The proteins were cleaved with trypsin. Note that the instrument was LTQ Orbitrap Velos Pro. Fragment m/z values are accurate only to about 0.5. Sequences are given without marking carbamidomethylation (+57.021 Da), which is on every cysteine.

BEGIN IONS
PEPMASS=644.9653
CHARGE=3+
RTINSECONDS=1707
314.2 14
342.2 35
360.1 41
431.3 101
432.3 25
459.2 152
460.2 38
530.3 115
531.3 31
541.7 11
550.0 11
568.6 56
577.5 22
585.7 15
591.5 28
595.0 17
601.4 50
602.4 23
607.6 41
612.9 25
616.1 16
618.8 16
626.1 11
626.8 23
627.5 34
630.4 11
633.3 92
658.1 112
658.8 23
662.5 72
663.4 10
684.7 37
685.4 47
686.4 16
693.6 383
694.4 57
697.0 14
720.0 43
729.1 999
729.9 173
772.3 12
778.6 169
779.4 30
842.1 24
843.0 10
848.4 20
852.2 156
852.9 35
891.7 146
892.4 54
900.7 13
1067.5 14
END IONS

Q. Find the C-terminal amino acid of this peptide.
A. It is aspartate (D).

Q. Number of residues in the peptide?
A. Length: 17 residues.

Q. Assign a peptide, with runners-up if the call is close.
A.
1) ETFVAATDHIYPHM(ox)AVD	99%

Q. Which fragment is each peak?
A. 685.4: y6 | 848.4: y7 | 607.6: y10²⁺ | 658.1: y11²⁺ | 693.6: y12²⁺ | 729.1: y13²⁺ | 778.6: y14²⁺ | 852.2: y15²⁺ | 360.1: b3-H2O | 459.2: b4-H2O | 530.3: b5-H2O | 601.4: b6-H2O | 891.7: b16-H2O²⁺ | 460.2: b4-H2O+i | 531.3: b5-H2O+i | 602.4: b6-H2O+i | 686.4: y6+i

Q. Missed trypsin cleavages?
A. No, none.

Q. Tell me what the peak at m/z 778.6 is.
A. The ion y14²⁺ gives the peak at m/z 778.6; it corresponds to the last 14 residues (VAATDHIYPHMAVD), charge 2+.

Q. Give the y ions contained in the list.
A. y6, y7, y10, y11, y12, y13, y14 and y15.

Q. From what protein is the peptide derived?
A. L-glutamate gamma-semialdehyde dehydrogenase (rocA1, A0A2I7W5T5), residues 531 to 547; it is shared, with other genes numbering 1.